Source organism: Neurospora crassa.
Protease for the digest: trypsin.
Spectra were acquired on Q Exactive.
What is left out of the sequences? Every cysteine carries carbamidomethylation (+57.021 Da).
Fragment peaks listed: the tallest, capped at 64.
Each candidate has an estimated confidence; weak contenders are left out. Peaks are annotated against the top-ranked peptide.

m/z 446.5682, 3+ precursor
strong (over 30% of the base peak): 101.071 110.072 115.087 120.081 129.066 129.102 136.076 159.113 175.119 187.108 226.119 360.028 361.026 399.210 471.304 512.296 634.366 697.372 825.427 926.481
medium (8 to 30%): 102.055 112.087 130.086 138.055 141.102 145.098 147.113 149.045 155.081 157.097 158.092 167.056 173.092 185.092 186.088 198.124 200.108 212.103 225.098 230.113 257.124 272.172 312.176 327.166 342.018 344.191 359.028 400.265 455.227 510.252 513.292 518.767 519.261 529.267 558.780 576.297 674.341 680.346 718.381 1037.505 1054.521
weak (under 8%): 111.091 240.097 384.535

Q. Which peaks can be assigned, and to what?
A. [(175.119, "y1 +R"), (312.176, "y2 +H"), (399.210, "y3 +S"), (200.108, "y3^2"), (512.296, "y4 +I"), (697.372, "y6 +GQ"), (825.427, "y7 +Q"), (926.481, "y8 +T"), (1054.521, "y9 +Q"), (576.297, "y10^2 +P"), (384.535, "y10^3"), (187.108, "b2 +VS"), (158.092, "y1-NH3"), (455.227, "y8-NH3^2"), (1037.505, "y9-NH3"), (518.767, "y9-H2O^2"), (519.261, "y9-NH3^2"), (680.346, "b7-H2O"), (159.113, "a2"), (157.097, "internal SP-CO"), (185.092, "internal SP"), (186.088, "internal QG"), (198.124, "internal PQ-CO"), (212.103, "internal QT-H2O"), (225.098, "internal SH"), (226.119, "internal PQ"), (230.113, "internal QT"), (327.166, "internal PQT"), (101.071, "imm(Q)"), (110.072, "imm(H)"), (112.087, "imm(R-NH3)")]

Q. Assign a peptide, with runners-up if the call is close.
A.
* VSPQTQGQISHR	99%